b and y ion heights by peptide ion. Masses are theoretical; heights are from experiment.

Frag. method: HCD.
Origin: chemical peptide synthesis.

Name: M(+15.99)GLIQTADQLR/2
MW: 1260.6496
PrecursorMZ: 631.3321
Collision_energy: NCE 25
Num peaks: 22
175.119 71 y1+
205.064 247 b2+
288.203 42 y2+
318.148 999 b3+
416.220 17 y7++
416.262 95 y3+
431.232 270 b4+
472.762 26 y8++
529.304 24 y9++
531.289 149 y4+
559.291 109 b5+
602.326 216 y5+
660.339 41 b6+
703.373 531 y6+
731.376 20 b7+
831.432 726 y7+
846.403 19 b8+
944.516 753 y8+
974.461 10 b9+
1057.600 61 y9+
1087.545 18 b10+
1114.621 43 y10+

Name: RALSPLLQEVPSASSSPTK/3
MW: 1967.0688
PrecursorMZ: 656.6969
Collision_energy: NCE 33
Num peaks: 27
147.113 28 y1+
248.160 11 y2+
263.161 25 b5++
319.703 28 b6++
341.230 20 b3+
345.213 116 y3+
376.245 143 b7++
428.262 71 b4+
431.219 213 y9++
432.245 62 y4+
440.274 65 b8++
480.753 10 y10++
504.795 134 b9++
519.277 36 y5+
554.330 4 b10++
606.309 65 y6+
638.398 563 b6+
677.346 76 y7+
751.482 382 b7+
764.378 125 y8+
861.431 999 y9+
879.541 119 b8+
960.500 73 y10+
1008.584 352 b9+
1089.542 59 y11+
1107.652 96 b10+
1217.601 13 y12+

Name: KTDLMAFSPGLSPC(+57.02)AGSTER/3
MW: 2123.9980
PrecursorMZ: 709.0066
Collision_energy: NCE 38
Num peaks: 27
173.092 17 b3++
175.119 262 y1+
230.150 32 b2+
304.162 37 y2+
345.177 49 b3+
390.669 42 y7++
405.209 34 y3+
439.195 366 y8++
458.261 41 b4+
482.711 26 y9++
492.241 77 y4+
549.263 324 y5+
589.301 73 b5+
616.290 18 y12++
620.300 543 y6+
660.339 127 b6+
780.331 506 y7+
807.407 103 b7+
877.383 999 y8+
894.439 140 b8+
964.415 264 y9+
1048.513 129 b10+
1077.499 25 y10+
1134.521 51 y11+
1161.597 19 b11+
1231.574 41 y12+
1248.629 16 b12+

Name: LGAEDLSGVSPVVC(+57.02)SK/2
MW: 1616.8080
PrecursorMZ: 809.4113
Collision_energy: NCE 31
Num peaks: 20
147.113 183 y1+
171.113 300 b2+
234.145 321 y2+
242.150 445 b3+
371.193 168 b4+
394.175 565 y3+
486.219 418 b5+
493.244 409 y4+
599.304 120 b6+
686.336 44 b7+
689.365 620 y6+
776.397 804 y7+
842.425 100 b9+
875.466 137 y8+
929.457 120 b10+
932.487 601 y9+
1019.519 999 y10+
1132.603 243 y11+
1247.630 193 y12+
1376.673 126 y13+

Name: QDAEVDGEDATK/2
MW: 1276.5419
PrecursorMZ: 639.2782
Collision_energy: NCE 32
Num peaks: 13
147.113 465 y1+
244.093 273 b2+
248.160 137 y2+
315.130 166 b3+
319.198 145 y3+
434.225 115 y4+
444.173 77 b4+
620.289 514 y6+
735.316 999 y7+
834.384 585 y8+
963.427 259 y9+
1034.464 322 y10+
1149.491 90 y11+

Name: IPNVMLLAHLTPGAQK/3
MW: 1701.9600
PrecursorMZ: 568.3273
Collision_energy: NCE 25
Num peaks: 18
147.113 83 y1+
211.144 141 b2+
325.187 40 b3+
426.240 119 y8++
461.759 28 y9++
495.284 239 b9++
500.283 169 y5+
551.826 110 b10++
574.843 117 y11++
601.330 222 y6+
602.350 128 b11++
640.363 266 y12++
689.897 261 y13++
714.414 195 y7+
746.919 676 y14++
795.445 999 y15++
851.473 44 y8+
922.510 37 y9+

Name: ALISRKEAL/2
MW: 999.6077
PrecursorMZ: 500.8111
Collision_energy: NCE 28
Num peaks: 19
132.102 68 y1+
185.128 427 b2+
203.139 99 y2+
298.213 47 b3+
332.182 14 y3+
352.208 38 y6++
399.745 283 b7++
408.751 638 y7++
435.264 287 b8++
460.277 30 y4+
465.293 322 y8++
541.346 26 b5+
616.378 63 y5+
669.441 116 b6+
703.410 668 y6+
798.483 239 b7+
816.494 999 y7+
869.520 37 b8+
929.578 26 y8+

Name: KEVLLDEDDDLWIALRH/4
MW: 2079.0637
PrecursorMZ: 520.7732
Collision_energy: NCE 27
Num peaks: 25
156.077 491 y1+
258.145 77 b2+
292.194 19 b5++
305.195 47 y5++
312.178 82 y2+
349.708 19 b6++
357.213 197 b3+
398.235 118 y6++
425.262 87 y3+
454.777 79 y7++
470.297 999 b4+
496.299 336 y4+
499.904 70 y12+++
512.290 160 y8++
569.804 246 y9++
583.381 260 b5+
609.383 259 y5+
627.317 505 y10++
642.339 317 b16+++
691.839 332 y11++
698.408 226 b6+
749.352 583 y12++
795.462 140 y6+
805.894 35 y13++
908.547 27 y7+